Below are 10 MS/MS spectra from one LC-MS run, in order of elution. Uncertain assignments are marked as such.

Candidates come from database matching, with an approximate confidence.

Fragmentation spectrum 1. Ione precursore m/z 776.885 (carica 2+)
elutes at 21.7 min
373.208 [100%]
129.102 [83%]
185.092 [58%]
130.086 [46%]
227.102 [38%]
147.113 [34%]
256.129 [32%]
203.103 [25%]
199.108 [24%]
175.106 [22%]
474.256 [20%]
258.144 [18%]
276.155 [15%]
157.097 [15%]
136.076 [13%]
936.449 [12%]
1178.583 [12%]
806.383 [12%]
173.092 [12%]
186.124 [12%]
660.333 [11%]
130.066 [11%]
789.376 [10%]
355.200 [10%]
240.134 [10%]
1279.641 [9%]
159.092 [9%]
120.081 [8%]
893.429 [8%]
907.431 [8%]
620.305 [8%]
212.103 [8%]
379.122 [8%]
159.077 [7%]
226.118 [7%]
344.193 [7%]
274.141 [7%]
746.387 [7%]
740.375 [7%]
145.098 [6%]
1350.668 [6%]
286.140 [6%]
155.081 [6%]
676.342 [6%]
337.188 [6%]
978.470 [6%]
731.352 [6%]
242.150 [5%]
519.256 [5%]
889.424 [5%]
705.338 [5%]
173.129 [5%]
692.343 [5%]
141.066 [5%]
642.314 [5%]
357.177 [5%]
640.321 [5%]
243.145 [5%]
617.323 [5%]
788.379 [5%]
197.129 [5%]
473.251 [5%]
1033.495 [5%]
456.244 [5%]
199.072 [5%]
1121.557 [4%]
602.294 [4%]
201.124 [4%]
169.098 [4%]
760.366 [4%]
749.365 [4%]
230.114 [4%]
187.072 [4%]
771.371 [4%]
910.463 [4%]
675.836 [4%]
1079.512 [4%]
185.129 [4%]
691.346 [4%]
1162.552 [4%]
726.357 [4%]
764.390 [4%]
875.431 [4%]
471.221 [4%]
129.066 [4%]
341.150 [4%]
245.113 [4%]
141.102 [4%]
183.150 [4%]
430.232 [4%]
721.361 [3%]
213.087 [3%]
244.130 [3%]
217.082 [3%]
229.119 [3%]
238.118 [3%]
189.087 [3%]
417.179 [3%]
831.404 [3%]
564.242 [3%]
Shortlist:
  TTATGGKFEWTPEK - 0.99
Molecular formula: C70H105N17O23 | Neutral mass: 1551.755 Da
Annotated peaks: 120.08 imm(F), 129.10 y1-H2O, 130.09 y1-NH3, 141.07 int. TG-H2O, 145.10 int. TA-CO, 147.11 y1, 155.08 int. TA-H2O, 159.08 int. TG, 159.09 imm(W), 173.09 int. TA, 175.11 a2, 185.09 b2-H2O, 186.12 int. GK, 199.11 int. TP, 203.10 b2, 212.10 int. ATG-H2O, 227.10 int. PE, 230.11 int. ATG, 243.15 int. GGK, 256.13 b3-H2O, 258.14 y2-H2O, 274.14 b3, 276.16 y2, 344.19 int. TGGK, 355.20 y3-H2O, 357.18 b4-H2O, 373.21 y3, 417.18 int. EWT, 456.24 y4-H2O, 471.22 b6-H2O, 474.26 y4, 564.24 int. FEWT, 617.32 b7, 640.32 y11++, 660.33 y5, 675.84 y12++, 676.34 y12++ 13C, 726.36 y13++, 746.39 b8-H2O, 764.39 b8, 771.37 y6-H2O, 789.38 y6, 875.43 b9-H2O, 893.43 b9, 936.45 y7, 1079.51 b10, 1121.56 y9, 1162.55 b11-H2O, 1178.58 y10, 1279.64 y11, 1350.67 y12

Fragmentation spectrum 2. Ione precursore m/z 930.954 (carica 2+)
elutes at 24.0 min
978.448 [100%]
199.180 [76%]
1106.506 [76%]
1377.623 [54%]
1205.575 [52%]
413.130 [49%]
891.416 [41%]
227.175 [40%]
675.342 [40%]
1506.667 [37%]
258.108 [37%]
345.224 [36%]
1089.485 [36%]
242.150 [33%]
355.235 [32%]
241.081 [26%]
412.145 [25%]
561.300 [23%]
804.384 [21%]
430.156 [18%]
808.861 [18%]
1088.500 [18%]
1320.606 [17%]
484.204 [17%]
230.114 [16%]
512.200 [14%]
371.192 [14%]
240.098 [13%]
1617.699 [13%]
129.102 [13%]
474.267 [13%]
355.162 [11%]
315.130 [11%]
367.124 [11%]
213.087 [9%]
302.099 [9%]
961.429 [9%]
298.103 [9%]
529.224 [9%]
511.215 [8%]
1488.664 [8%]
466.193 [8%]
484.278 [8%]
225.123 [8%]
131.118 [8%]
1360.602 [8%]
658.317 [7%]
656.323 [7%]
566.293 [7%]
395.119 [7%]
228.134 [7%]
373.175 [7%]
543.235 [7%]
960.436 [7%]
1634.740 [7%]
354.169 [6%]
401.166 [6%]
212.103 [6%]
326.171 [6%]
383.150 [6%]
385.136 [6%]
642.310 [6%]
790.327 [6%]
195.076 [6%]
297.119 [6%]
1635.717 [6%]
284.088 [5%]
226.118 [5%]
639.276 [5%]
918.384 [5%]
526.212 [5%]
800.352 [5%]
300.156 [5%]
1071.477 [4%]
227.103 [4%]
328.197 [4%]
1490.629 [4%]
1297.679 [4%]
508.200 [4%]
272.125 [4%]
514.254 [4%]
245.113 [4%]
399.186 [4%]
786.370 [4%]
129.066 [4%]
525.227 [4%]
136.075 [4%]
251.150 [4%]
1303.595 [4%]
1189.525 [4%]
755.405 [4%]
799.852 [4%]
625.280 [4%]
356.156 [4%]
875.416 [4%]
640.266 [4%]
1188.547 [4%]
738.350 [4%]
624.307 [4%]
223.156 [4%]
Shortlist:
  ILQEGDVQSSENSERIG - 0.99
Molecular formula: C75H125N23O32 | Neutral mass: 1859.893 Da
Annotated peaks: 199.18 a2, 227.18 b2, 228.13 int. VQ, 230.11 int. QE-CO, 240.10 int. QE-H2O, 242.15 int. LQ, 258.11 int. QE, 272.13 int. GDV, 284.09 int. EGD-H2O, 297.12 int. QEG-H2O, 302.10 int. EGD, 315.13 int. QEG, 328.20 y3-NH3, 345.22 y3, 355.24 b3, 371.19 int. LQE, 401.17 int. EGDV, 430.16 int. QEGD, 474.27 y4, 484.28 b4, 561.30 y5, 656.32 b6, 658.32 y6-NH3, 675.34 y6, 786.37 y7-H2O, 804.38 y7, 808.86 y15-H2O++, 891.42 y8, 960.44 y9-H2O, 961.43 y9-NH3, 978.45 y9, 1088.50 y10-H2O, 1089.49 y10-NH3, 1106.51 y10, 1188.55 y11-NH3, 1205.58 y11, 1320.61 y12, 1360.60 y13-NH3, 1377.62 y13, 1488.66 y14-H2O, 1506.67 y14, 1617.70 y15-NH3

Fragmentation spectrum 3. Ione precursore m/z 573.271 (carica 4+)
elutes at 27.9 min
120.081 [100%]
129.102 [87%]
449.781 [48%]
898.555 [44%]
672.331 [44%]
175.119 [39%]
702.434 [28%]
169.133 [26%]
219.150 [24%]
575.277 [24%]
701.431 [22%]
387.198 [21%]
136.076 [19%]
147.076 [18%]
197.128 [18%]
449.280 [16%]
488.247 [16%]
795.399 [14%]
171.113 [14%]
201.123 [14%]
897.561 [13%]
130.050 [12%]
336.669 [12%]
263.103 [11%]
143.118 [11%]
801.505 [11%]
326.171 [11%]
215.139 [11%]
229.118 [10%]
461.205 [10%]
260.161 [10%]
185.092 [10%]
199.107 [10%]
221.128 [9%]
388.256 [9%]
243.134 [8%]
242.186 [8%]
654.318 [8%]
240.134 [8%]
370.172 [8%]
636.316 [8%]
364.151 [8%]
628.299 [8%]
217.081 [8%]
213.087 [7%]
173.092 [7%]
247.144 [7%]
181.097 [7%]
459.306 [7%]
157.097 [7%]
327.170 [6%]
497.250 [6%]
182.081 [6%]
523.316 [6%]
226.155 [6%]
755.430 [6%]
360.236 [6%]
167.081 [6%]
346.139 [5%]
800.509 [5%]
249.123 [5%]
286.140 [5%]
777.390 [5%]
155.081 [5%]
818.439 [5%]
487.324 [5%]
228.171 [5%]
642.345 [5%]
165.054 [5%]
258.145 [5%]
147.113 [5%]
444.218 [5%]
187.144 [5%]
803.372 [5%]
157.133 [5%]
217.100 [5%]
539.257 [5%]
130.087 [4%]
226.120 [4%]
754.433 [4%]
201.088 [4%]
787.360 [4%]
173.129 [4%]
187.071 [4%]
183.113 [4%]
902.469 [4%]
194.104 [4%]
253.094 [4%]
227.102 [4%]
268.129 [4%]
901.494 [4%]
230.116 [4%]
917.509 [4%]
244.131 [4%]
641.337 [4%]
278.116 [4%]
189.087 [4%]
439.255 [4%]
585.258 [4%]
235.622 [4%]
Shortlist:
  LKDHTAEPTFDTFDPSTPDR - 0.98
Molecular formula: C100H148N26O36 | Neutral mass: 2289.055 Da
Annotated peaks: 120.08 imm(F), 175.12 y1, 194.10 y3++, 235.62 y4-H2O++, 242.19 b2, 268.13 int. PST-H2O, 286.14 int. PST, 336.67 y6++, 346.14 int. TFD-H2O, 364.15 int. TFD, 370.17 y3-NH3, 387.20 y3, 461.21 int. PTFD, 488.25 y4, 497.25 b9++, 575.28 y5, 628.30 b11++, 654.32 y6-H2O, 672.33 y6, 777.39 b7-H2O, 787.36 y7, 795.40 b7

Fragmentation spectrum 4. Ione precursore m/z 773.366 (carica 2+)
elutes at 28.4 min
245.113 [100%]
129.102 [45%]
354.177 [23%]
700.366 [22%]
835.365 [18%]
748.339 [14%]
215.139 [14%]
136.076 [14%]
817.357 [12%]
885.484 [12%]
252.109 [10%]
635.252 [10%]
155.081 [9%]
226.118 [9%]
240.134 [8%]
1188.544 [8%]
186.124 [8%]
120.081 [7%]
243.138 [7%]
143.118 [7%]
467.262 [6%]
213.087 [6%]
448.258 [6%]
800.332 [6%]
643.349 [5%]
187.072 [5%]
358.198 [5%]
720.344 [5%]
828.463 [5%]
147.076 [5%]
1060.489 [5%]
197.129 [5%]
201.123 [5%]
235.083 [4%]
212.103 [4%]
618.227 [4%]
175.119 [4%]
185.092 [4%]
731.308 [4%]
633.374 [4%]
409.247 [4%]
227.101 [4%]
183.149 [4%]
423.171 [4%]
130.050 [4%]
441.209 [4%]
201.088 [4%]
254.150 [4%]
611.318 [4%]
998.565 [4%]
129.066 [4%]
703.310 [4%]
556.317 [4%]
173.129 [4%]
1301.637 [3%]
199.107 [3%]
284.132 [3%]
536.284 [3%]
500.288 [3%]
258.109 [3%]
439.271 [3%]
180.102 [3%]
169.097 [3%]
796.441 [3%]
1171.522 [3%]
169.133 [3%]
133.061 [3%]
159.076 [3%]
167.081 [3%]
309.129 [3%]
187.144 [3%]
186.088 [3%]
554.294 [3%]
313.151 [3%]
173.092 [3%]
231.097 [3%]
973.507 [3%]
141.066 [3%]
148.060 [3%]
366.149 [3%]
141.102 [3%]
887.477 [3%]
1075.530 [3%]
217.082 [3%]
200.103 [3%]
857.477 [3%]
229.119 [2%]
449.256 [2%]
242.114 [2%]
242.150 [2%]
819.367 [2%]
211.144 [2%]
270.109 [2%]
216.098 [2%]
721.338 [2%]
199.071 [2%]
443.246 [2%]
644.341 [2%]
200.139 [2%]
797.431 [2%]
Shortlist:
  NHGGGPDISPGAQLPE - 0.99
Molecular formula: C65H100N20O24 | Neutral mass: 1544.717 Da
Annotated peaks: 130.05 y1-H2O, 148.06 y1, 212.10 int. GGP, 226.12 int. PGA, 227.10 y2-H2O, 235.08 b2-NH3, 242.11 int. SPG, 245.11 y2, 252.11 b2, 270.11 int. GPD, 309.13 b3, 313.15 int. SPGA, 354.18 int. PGAQ, 358.20 y3, 366.15 b4, 423.17 b5, 467.26 int. PGAQL, 618.23 b7-NH3, 635.25 b7, 720.34 a8, 731.31 b8-NH3, 748.34 b8, 817.36 b9-H2O, 835.37 b9, 1060.49 b12, 1171.52 b13-NH3, 1188.54 b13, 1301.64 b14

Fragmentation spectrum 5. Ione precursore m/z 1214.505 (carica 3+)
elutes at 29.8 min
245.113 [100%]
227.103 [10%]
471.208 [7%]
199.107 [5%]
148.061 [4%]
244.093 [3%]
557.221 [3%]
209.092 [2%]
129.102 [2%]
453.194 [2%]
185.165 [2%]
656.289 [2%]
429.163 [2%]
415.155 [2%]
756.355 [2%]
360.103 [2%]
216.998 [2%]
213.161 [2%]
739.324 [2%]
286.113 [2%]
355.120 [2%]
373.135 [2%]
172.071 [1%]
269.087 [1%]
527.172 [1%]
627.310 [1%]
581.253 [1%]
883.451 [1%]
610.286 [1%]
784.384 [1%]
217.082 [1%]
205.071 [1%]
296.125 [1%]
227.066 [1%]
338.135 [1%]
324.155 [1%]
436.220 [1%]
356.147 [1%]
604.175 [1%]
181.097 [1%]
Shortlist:
  IVNGNEEPSEDQVKVGEQQDEDDEDEDQPEPE - 0.60
Neutral mass: 3640.493 Da
Annotated peaks: 148.06 y1, 172.07 int. NG, 185.17 a2, 213.16 b2, 217.08 int. SE, 227.10 y2-H2O, 244.09 int. NE, 245.11 y2, 286.11 int. NGN, 324.16 int. PEP, 356.15 y3-H2O, 360.10 int. DED, 373.14 int. NEE, 415.16 int. NGNE, 429.16 int. PSED, 453.19 y4-H2O, 471.21 y4, 557.22 int. PSEDQ, 581.25 y5-H2O, 610.29 b6-NH3, 627.31 b6, 656.29 int. PSEDQV, 739.32 b7-NH3, 756.36 b7

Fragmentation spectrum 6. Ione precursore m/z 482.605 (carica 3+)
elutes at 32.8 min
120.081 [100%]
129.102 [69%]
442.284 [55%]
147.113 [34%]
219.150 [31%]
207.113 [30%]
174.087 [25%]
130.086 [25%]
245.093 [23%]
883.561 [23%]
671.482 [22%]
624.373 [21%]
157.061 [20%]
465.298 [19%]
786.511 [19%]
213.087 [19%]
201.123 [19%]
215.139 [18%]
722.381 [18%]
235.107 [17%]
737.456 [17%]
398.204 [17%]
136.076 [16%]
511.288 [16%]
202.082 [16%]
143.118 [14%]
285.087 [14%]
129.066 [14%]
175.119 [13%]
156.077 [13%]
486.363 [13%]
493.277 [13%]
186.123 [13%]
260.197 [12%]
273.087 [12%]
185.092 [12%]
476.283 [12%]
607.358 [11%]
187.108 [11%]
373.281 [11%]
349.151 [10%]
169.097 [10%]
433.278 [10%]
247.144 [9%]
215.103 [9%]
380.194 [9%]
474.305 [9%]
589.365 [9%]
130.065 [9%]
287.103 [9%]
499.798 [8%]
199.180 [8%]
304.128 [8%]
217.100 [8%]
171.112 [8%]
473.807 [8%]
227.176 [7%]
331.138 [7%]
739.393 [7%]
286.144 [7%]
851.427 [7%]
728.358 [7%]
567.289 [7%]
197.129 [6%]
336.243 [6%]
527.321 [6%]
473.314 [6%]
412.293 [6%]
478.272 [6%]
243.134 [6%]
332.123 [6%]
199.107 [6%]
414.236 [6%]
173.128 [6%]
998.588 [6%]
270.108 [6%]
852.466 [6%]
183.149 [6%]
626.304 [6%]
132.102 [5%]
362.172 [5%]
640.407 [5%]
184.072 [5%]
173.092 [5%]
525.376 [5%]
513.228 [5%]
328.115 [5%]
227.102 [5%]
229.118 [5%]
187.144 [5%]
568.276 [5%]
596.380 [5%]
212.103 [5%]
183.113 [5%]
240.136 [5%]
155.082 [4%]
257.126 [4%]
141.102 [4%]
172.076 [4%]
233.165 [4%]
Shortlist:
  NSFVDPDGKILIK - 0.99
Molecular formula: C66H108N16O20 | Neutral mass: 1444.793 Da
Annotated peaks: 120.08 imm(F), 129.10 y1-H2O, 130.09 y1-NH3, 147.11 y1, 174.09 a2, 184.07 b2-H2O, 187.14 y3++, 202.08 b2, 260.20 y2, 270.11 int. PDG, 328.12 int. DPD, 331.14 b3-H2O, 332.12 b3-NH3, 336.24 y6++, 349.15 b3, 362.17 int. FVD, 373.28 y3, 398.20 int. PDGK, 412.29 int. GKIL, 414.24 int. DGKI, 433.28 y8-H2O++, 442.28 y8++, 486.36 y4, 499.80 y9++, 511.29 int. PDGKI, 624.37 int. PDGKIL, 671.48 y6, 786.51 y7, 883.56 y8, 998.59 y9

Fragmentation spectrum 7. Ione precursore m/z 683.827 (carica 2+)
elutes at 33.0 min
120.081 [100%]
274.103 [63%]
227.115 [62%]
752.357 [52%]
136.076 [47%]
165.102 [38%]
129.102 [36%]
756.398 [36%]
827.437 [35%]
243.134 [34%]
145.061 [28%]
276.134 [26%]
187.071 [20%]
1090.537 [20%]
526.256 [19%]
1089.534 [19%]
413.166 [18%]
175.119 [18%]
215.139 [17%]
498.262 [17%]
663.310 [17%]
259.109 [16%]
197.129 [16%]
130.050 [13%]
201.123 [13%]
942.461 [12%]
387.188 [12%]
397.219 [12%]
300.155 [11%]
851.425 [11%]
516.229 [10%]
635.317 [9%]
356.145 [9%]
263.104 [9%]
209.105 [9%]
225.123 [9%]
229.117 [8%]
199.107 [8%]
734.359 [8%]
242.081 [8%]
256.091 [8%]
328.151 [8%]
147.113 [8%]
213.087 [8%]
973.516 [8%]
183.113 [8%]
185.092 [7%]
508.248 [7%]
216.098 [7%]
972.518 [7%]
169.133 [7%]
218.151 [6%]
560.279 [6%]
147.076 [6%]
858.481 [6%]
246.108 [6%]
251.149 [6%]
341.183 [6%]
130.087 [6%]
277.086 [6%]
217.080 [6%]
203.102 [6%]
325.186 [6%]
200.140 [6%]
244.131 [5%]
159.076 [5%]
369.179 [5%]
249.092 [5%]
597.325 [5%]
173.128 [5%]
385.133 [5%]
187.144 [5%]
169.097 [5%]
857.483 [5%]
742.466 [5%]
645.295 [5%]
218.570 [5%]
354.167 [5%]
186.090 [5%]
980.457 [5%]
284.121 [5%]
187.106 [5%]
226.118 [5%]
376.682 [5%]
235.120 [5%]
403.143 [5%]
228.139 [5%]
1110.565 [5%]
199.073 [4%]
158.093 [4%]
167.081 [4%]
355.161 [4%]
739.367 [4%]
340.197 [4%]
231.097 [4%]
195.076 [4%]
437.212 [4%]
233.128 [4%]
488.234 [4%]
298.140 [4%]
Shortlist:
  SGELEVPEEGIHA - 0.99
Molecular formula: C58H91N15O23 | Neutral mass: 1365.639 Da
Annotated peaks: 145.06 b2, 209.11 y2-H2O, 227.12 y2, 246.11 a3, 256.09 b3-H2O, 274.10 b3, 300.16 int. GEL, 340.20 y3, 356.15 int. PEE, 369.18 b4-H2O, 376.68 y7++, 387.19 b4, 397.22 y4, 413.17 int. PEEG, 437.21 int. EGIH, 488.23 a5, 508.25 y5-H2O, 516.23 b5, 526.26 y5, 663.31 int. PEEGIH, 752.36 y7, 851.43 y8

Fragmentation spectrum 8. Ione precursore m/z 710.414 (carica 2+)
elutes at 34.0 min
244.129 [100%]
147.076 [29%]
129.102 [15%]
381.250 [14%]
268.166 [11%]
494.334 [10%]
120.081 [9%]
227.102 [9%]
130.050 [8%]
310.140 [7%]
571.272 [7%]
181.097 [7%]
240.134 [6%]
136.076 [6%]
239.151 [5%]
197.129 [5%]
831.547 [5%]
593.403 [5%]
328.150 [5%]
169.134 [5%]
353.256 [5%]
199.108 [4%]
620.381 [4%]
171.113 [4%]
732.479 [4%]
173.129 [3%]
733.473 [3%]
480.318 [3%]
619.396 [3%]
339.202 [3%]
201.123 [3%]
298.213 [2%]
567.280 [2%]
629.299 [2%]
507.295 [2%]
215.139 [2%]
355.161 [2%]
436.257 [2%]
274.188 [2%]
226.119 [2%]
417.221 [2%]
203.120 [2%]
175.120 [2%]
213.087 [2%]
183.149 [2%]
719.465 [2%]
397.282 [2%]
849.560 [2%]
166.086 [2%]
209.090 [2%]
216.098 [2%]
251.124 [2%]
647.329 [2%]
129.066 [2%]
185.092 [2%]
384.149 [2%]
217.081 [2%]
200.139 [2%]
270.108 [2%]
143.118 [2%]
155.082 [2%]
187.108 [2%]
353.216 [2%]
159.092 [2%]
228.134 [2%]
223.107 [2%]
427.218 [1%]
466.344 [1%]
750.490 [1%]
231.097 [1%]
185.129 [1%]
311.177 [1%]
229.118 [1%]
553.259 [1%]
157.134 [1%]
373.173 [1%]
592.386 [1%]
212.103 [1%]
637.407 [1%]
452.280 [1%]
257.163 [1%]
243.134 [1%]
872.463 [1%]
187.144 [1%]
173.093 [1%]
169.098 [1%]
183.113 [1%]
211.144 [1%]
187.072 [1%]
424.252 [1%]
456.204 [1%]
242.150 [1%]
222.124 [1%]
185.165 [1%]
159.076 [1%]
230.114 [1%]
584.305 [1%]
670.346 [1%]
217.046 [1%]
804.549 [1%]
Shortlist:
  QKPVAIIVPTEPQ - 0.99
Molecular formula: C65H110N16O19 | Neutral mass: 1418.813 Da
Annotated peaks: 129.07 y1-H2O, 130.05 y1-NH3, 143.12 int. VA-CO, 147.08 y1, 157.13 int. AI-CO, 169.13 int. PV-CO, 171.11 int. VA, 181.10 int. PT-H2O, 185.13 int. AI, 197.13 int. PV, 199.11 int. PT, 213.09 int. TE-H2O, 226.12 y2-H2O, 227.10 y2-NH3, 231.10 int. TE, 239.15 b2-H2O, 240.13 b2-NH3, 244.13 y2, 257.16 b2, 268.17 int. PVA, 298.21 int. AII, 310.14 int. PTE-H2O, 328.15 int. PTE, 355.16 y3-H2O, 373.17 y3, 381.25 int. PVAI, 397.28 int. VAII, 427.22 int. VPTE, 436.26 b4-NH3, 456.20 y4-H2O, 494.33 int. PVAII, 507.30 b5-NH3, 553.26 y5-H2O, 571.27 y5, 593.40 int. PVAIIV, 619.40 b6-H2O, 620.38 b6-NH3, 637.41 b6, 670.35 y6, 732.48 b7-H2O, 733.47 b7-NH3, 750.49 b7, 831.55 b8-H2O, 849.56 b8

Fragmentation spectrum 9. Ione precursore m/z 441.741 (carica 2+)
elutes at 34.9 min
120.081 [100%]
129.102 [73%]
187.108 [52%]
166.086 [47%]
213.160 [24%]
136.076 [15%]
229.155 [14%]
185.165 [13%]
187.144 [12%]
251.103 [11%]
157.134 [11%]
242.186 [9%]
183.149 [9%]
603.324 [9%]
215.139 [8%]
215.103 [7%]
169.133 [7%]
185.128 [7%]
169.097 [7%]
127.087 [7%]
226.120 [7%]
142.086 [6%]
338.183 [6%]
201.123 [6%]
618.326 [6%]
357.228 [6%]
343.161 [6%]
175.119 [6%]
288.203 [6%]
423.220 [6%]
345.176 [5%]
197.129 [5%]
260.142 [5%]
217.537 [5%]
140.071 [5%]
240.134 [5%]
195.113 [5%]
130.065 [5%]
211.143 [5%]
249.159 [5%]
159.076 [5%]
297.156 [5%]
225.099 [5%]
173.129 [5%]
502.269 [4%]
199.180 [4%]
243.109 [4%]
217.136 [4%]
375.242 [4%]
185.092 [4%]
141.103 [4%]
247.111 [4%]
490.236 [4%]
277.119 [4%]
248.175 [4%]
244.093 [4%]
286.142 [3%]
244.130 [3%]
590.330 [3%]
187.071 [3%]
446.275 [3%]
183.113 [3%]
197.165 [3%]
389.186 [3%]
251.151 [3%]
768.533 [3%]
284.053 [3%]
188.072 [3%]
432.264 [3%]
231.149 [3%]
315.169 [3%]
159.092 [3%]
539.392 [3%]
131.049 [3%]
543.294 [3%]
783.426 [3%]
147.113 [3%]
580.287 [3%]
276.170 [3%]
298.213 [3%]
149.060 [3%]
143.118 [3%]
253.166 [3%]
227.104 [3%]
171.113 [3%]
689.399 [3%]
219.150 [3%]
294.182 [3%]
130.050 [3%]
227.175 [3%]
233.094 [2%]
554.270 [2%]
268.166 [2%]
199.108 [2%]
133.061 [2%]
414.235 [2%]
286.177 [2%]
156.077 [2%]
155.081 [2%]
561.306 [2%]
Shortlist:
  KFVADGVF - 0.80
Neutral mass: 881.467 Da
Annotated peaks: 120.08 imm(F), 166.09 y1, 244.09 int. ADG, 248.18 a2, 276.17 b2, 286.14 int. VAD, 343.16 int. VADG, 357.23 b3-H2O, 375.24 b3, 446.28 b4, 490.24 y5-H2O, 543.29 b5-H2O, 561.31 b5, 590.33 a6, 618.33 b6

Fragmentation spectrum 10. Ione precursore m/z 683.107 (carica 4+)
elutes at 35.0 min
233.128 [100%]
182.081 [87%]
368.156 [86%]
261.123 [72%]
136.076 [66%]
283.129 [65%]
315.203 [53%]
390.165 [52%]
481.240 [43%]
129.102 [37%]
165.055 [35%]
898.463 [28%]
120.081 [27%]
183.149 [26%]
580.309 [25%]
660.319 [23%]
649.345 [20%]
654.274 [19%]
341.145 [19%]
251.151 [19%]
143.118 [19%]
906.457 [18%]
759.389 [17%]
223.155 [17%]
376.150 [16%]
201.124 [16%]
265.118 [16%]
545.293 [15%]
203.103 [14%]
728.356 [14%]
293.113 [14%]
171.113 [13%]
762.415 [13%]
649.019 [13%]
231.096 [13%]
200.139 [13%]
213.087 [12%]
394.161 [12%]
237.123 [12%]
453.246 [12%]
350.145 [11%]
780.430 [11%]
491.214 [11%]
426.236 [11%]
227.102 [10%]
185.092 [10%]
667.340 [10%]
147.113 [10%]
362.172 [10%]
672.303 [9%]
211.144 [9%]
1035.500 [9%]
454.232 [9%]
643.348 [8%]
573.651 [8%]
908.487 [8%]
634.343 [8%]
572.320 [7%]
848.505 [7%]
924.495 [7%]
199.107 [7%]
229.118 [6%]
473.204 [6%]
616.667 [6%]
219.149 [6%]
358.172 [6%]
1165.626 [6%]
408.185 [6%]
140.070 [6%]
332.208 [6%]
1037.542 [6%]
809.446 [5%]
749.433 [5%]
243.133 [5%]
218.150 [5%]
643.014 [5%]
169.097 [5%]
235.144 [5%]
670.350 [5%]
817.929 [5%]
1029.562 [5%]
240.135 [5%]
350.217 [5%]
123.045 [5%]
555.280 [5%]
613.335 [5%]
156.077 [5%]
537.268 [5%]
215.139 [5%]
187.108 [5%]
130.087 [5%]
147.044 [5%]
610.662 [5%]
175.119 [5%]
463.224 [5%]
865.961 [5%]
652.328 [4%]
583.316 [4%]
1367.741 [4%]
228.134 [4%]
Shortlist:
  TEHIVSLKEQKPENITPIPYETY - 0.99
Molecular formula: C124H193N29O40 | Neutral mass: 2728.399 Da
Annotated peaks: 136.08 imm(Y), 182.08 y1, 203.10 a2, 213.09 b2-H2O, 231.10 b2, 265.12 y2-H2O, 283.13 y2, 341.15 int. PEN, 350.15 b3-H2O, 350.22 int. HIV, 368.16 b3, 390.17 int. PYE, 394.16 y3-H2O, 426.24 int. NITP, 453.25 a4, 454.23 int. PENI, 463.22 b4-H2O, 481.24 b4, 491.21 int. PYET, 545.29 b14+++, 555.28 int. PENIT, 580.31 b5, 583.32 b10++, 616.67 b16+++, 649.02 b17+++, 652.33 int. PENITP, 654.27 y5-H2O, 667.34 b6, 762.42 b7-H2O, 780.43 b7, 924.50 b16++, 1029.56 b18++, 1165.63 b10

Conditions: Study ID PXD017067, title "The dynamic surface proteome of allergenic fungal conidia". Sample details: organism: Alternaria alternata; material: resting conidia. Proteins were proteolysed with trypsin. Recorded on Q Exactive.